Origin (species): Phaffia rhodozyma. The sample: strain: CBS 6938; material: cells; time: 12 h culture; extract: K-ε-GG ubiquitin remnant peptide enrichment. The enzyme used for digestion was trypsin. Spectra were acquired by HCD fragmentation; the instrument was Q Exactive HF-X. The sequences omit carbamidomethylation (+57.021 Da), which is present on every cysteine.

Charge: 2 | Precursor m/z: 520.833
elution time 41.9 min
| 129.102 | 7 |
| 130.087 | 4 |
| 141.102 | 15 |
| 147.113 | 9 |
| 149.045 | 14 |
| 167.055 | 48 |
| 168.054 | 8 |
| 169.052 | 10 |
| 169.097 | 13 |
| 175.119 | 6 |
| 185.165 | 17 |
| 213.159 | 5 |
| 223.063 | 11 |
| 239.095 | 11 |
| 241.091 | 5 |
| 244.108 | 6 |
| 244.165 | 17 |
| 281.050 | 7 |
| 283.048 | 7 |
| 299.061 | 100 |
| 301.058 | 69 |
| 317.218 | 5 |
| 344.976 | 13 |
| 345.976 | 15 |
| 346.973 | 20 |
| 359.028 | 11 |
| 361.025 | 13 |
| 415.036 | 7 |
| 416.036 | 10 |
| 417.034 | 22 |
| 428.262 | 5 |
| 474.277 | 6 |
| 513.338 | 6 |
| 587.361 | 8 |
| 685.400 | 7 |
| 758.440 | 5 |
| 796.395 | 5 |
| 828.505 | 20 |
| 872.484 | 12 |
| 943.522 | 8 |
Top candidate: VIGALLGK[+114.0429]R (prob. 90%)
Mods: a diglycine remnant of ubiquitin on K8 | Intensity explained: 10% | Bond coverage: 4 of 8 | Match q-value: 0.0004 | Protein match: Mov34-domain-containing protein (A0A0F7SNV5) | Organism: Phaffia rhodozyma | Neutral mass: 1039.651 Da | Order not fixed by the main ion series: V1-I2, G3-L5, G7-K8
Peak labels: y7 at 828.505, a2 at 185.165, y4 at 587.361, y3 at 474.277, y1 at 175.119, b2 at 213.159